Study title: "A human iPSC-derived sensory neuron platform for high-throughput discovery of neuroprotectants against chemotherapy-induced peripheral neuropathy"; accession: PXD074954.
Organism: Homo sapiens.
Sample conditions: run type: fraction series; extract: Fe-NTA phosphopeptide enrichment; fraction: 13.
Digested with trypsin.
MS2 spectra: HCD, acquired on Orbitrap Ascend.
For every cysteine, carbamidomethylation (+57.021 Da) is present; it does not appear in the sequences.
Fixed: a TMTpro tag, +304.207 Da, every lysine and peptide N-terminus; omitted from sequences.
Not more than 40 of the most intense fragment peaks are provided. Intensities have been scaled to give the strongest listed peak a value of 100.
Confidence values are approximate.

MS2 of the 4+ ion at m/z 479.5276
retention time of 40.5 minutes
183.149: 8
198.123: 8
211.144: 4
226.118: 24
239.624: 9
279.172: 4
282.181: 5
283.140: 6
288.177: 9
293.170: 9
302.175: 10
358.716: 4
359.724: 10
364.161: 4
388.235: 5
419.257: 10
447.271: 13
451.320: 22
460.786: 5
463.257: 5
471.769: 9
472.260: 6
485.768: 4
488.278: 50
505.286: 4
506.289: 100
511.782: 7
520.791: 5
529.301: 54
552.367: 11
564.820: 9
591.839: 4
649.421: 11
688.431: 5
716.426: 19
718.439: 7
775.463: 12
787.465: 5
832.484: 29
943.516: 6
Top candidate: GGSPLAAPQGGS[Dehydrated]PTK - strong
Modifications: dehydration on S12
Monoisotopic mass: 1914.0820 Da
Error: -0.4 ppm
Species: Homo sapiens
Observed mass: 1914.081 Da
Matched peaks: 183.149 PL-CO internal, 198.123 PQ-CO internal, 211.144 PL internal, 226.118 PQ internal, 282.181 PLA internal, 283.140 PQG internal, 359.724 y4²⁺, 388.235 y5²⁺, 419.257 b2, 451.320 y1, 471.769 y7-H2O²⁺, 472.260 y7-NH3²⁺, 488.278 b3-H2O, 506.289 b3, 520.791 y8-NH3²⁺, 529.301 y8²⁺, 552.367 y2, 564.820 y9²⁺, 649.421 y3, 688.431 a5, 716.426 b5, 718.439 y4, 775.463 y5, 787.465 b6, 832.484 y6, 943.516 y7-NH3